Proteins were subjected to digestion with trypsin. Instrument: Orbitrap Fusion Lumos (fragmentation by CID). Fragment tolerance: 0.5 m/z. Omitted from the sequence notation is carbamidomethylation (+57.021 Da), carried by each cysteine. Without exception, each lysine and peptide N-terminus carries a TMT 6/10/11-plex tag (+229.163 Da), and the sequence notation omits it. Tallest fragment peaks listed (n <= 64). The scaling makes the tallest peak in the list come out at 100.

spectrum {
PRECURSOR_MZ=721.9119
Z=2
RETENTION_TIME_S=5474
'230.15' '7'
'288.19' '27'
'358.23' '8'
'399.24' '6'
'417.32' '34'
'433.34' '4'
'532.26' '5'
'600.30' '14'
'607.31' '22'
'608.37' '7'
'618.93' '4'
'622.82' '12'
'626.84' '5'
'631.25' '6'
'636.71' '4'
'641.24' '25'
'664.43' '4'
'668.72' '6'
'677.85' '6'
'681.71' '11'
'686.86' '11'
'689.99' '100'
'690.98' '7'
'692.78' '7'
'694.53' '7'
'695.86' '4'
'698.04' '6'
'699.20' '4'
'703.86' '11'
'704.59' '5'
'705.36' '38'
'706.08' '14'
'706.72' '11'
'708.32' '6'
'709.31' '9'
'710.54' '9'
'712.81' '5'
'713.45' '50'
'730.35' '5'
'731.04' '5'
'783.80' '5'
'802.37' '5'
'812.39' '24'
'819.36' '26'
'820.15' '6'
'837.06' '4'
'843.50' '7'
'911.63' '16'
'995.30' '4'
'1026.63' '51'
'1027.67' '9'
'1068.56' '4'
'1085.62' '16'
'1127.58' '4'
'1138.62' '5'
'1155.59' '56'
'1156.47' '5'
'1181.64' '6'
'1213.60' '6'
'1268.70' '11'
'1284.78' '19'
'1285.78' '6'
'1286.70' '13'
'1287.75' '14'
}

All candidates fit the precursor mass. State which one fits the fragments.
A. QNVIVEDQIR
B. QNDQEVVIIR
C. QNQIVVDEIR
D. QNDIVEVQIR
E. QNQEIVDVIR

QNQIVVDEIR, choice C.

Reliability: 99%
Labelled peaks: 288.19 y2; 358.23 b1; 399.24 y3-H2O; 417.32 y3; 532.26 y4; 600.30 b3; 730.35 y6; 812.39 b5; 843.50 y7; 911.63 b6; 1026.63 b7; 1027.67 b7 13C; 1068.56 y9-NH3; 1085.62 y9; 1138.62 b8-NH3; 1155.59 b8; 1156.47 b8 13C; 1268.70 b9